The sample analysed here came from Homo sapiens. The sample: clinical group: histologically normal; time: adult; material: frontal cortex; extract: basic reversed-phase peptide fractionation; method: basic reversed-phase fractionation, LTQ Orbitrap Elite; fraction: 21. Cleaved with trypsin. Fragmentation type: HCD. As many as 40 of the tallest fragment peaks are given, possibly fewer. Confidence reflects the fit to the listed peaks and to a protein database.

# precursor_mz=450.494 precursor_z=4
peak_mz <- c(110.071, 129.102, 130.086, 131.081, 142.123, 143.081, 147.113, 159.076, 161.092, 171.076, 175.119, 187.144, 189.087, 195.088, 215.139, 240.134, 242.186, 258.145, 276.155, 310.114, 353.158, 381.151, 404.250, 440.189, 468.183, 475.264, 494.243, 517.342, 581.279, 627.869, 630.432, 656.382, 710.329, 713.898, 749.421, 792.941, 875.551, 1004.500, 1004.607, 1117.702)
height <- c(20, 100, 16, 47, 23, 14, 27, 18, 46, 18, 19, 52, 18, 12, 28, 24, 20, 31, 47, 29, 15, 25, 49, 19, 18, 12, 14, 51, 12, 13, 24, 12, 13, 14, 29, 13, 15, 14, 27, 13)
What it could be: {"ITSADGHIESSALLKEK": "probable"}
Mods: none
Calculated mass: 1797.9472 Da
Protein match: Oxidation resistance protein 1 (OXR1, Q8N573)
Protein's organism: Homo sapiens
Assigned peaks:
* 147.11 = y1+
* 276.16 = y2+
* 404.25 = y3+
* 215.14 = b2+
* 129.10 = y1-H2O+
* 130.09 = y1-NH3+
* 258.15 = y2-H2O+
* 187.14 = a2+
* 310.11 = int. DGH
* 381.15 = int. ADGH
* 110.07 = imm(H)